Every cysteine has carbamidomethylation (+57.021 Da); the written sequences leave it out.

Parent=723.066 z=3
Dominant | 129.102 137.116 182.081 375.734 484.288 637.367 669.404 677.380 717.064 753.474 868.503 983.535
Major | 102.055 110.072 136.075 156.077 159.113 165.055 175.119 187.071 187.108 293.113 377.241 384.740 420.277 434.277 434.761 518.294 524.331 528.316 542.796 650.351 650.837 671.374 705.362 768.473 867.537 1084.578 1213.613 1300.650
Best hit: RIVDGKVVSETN[+0.9840]DTKVLRH (prob. 99%)
Mods: deamidation on N12 | Protein's organism: Homo sapiens
Marked peaks:
ion	m/z
imm E	102.055
imm H	110.072
y1	156.077
internal VS-28	159.113
internal VS	187.108
b7-18(2+)	375.734
y6(2+)	377.241
b7(2+)	384.740
b8(2+)	434.277
b4	484.288
y4	524.331
y9(2+)	542.796
b12(2+)	650.351
y11(2+)	650.837
b6	669.404
parent-18(3+)	717.064
y6	753.474
b7	768.473
b8	867.537
y7	868.503
y8	983.535
y9	1084.578
y10	1213.613
y11	1300.650

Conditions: This sample is of Homo sapiens origin. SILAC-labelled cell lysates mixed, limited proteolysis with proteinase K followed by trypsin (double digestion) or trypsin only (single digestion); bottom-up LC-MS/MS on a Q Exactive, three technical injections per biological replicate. Experimental condition: strain: MCF-7; material: cell lysate; method: SILAC, Q Exactive; silac pair: MCF-7 vs MCF-7 control. The fragmentation method was HCD.